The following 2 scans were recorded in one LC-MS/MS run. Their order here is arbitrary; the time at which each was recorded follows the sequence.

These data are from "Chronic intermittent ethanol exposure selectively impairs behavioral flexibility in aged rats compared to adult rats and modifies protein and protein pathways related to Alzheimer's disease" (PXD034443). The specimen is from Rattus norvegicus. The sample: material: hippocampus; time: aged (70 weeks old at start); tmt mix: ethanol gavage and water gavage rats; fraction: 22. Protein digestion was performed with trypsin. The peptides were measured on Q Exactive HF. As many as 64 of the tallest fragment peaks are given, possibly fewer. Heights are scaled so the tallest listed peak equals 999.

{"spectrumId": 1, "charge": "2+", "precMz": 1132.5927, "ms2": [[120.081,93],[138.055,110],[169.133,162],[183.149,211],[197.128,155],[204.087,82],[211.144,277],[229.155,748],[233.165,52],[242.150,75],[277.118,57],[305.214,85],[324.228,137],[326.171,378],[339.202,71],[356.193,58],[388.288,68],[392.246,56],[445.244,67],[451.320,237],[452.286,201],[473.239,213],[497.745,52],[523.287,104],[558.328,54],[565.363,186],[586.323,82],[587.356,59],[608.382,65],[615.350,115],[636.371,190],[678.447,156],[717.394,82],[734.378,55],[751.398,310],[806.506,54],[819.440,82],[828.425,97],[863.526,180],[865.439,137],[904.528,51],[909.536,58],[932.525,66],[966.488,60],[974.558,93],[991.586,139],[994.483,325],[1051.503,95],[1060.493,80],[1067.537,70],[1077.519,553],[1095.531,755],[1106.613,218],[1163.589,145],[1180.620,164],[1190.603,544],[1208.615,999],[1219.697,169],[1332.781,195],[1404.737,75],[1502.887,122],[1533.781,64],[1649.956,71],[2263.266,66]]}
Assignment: (+304.21)-SMIDNETLPVEFLGGQPL (almost certain)
Labelled peaks: 1208.615 is b8, 1095.531 is b7, 229.155 is y2, 1077.519 is b7-18, 1190.603 is b8-18, 326.171 is int. PVE, 994.483 is b6, 751.398 is b4, 211.144 is y2-18, 473.239 is int. PVEF, 636.371 is b3, 1180.620 is a8, 169.133 is int. PV-28, 197.128 is int. PV, 865.439 is b5, 523.287 is b2, 120.081 is immonium F, 305.214 is whole tag, 586.323 is int. PVEFL, 1404.737 is b10, 339.202 is y3-18, 1067.537 is a7, 608.382 is a3, 1533.781 is b11, 966.488 is a6, 356.193 is int. LGGQ, 277.118 is int. EF, 392.246 is b1
Elution time: 105.8 minutes

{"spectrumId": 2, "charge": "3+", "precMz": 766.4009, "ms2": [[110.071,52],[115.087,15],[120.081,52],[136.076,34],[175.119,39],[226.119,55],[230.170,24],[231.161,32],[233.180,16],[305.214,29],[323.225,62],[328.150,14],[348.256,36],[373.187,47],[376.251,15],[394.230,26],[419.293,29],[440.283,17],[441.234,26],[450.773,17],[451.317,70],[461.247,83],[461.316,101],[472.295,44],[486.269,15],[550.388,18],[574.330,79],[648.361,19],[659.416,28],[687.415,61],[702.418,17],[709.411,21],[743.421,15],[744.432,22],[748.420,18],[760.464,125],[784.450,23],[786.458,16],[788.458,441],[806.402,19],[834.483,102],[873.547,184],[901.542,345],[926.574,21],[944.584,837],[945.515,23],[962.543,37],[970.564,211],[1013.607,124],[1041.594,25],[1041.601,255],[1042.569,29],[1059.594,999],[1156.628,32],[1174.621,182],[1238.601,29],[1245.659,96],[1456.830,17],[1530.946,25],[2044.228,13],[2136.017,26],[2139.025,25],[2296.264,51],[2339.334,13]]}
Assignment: (+304.21)-RPTEIC(+47.98)ADPQFIIGGATR (highly likely)
Labelled peaks: 1059.594 is y10, 788.458 is b4, 901.542 is b5, 873.547 is a5, 1174.621 is y11, 760.464 is a4, 834.483 is y8, 461.316 is b1, 1245.659 is y12, 461.247 is y5, 574.330 is y6, 687.415 is y7, 226.119 is int. PQ, 120.081 is immonium F, 373.187 is int. PQF, 175.119 is y1, 962.543 is y9, 231.161 is b1^2, 1042.569 is y10-17, 1238.601 is b8, 305.214 is whole tag, 659.416 is b3, 441.234 is int. PTEI, 945.515 is y9-17, 486.269 is int. PQFI, 328.150 is int. PTE
Elution time: 74.6 minutes